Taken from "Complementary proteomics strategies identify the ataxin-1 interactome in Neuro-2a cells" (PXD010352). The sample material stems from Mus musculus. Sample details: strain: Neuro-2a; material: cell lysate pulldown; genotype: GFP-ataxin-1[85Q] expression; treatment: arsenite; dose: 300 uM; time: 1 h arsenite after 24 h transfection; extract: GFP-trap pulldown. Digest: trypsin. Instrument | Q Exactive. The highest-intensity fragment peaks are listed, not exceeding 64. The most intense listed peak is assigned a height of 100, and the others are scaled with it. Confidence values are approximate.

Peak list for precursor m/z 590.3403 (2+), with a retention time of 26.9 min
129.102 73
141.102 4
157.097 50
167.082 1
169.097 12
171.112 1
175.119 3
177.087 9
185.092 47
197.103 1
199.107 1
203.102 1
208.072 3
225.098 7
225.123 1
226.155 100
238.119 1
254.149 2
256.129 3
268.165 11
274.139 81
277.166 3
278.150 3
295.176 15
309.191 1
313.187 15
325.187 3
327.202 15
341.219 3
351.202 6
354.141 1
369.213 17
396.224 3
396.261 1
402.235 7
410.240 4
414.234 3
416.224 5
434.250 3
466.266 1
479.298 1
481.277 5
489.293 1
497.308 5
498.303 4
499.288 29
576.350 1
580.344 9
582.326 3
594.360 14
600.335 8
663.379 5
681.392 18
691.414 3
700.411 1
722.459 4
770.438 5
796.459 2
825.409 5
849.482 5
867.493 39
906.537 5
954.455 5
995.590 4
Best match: SPKPAVTPKPSA
Est. probability: 0.99
Alternatives: n/a
Modified residues: none; Calculated monoisotopic mass: 1178.6659 Da; Mass error: +0.1 ppm; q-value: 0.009; Protein match: Nucleolar and coiled-body phosphoprotein 1 (Nolc1, E9Q5C9); Position in protein: 394-405; Precursor neutral mass: 1178.666 Da; Residues whose order the peaks leave open: S1-P2, S11-A12
Assignments:
129.102 73 ?
141.102 4 int(PA-CO)
157.097 50 a2
167.082 1 b2-H2O
169.097 12 int(PA)
171.112 1 int(AV)
175.119 3 ?
177.087 9 y2
185.092 47 b2
197.103 1 ?
199.107 1 int(TP)
203.102 1 ?
208.072 3 ?
225.098 7 ?
225.123 1 ?
226.155 100 int(PK)
238.119 1 ?
254.149 2 ?
256.129 3 y3-H2O
268.165 11 int(PAV)
274.139 81 y3
277.166 3 ?
278.150 3 ?
295.176 15 b3-H2O
309.191 1 int(TPK-H2O)
313.187 15 b3
325.187 3 ?
327.202 15 int(TPK)
341.219 3 ?
351.202 6 ?
354.141 1 ?
369.213 17 int(PAVT)
396.224 3 ?
396.261 1 int(KPAV)
402.235 7 y4
410.240 4 b4
414.234 3 ?
416.224 5 ?
434.250 3 y9²⁺
466.266 1 int(PAVTP)
479.298 1 ?
481.277 5 b5
489.293 1 y10-H2O²⁺
497.308 5 ?
498.303 4 y10²⁺
499.288 29 y5
576.350 1 ?
580.344 9 b6
582.326 3 y6-H2O
594.360 14 int(PKPAVT)
600.335 8 y6
663.379 5 b7-H2O
681.392 18 b7
691.414 3 ?
700.411 1 ?
722.459 4 ?
770.438 5 y8
796.459 2 ?
825.409 5 ?
849.482 5 y9-H2O
867.493 39 y9
906.537 5 b9
954.455 5 ?
995.590 4 y10